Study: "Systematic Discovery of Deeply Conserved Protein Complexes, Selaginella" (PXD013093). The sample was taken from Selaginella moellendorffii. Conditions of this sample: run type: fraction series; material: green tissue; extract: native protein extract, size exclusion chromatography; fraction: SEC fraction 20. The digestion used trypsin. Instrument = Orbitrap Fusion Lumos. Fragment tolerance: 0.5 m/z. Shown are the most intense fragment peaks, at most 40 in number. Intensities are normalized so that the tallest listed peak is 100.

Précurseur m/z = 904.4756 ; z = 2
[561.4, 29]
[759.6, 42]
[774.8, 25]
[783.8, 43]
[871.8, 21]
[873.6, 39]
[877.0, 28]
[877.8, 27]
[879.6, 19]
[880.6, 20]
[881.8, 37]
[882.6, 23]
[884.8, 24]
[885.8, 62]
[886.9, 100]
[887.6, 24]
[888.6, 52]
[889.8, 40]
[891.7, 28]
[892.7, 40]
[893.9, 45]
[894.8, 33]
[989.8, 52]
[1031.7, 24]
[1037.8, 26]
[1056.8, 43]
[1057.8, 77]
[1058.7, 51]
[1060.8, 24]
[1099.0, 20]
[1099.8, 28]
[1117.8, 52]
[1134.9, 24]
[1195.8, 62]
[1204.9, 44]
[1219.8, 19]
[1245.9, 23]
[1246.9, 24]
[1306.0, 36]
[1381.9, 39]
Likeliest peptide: EIIFTSGATESNNIALK (almost certain)
Modifications: none
Formula: C79H130N20O28
Monoisotopic mass: 1806.9363 Da
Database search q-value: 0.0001
Precursor neutral mass: 1806.937 Da
Residues whose order the peaks leave open: E1-I2, I3-F4, S11-K17
Ion assignments:
ion	m/z
y7	759.6
y15-H2O(2+)	774.8
y15(2+)	783.8
y8	888.6
y9	989.8
b10-H2O	1031.7
y10	1060.8
y11-H2O	1099.8
y11	1117.8
y12	1204.9
y13	1306.0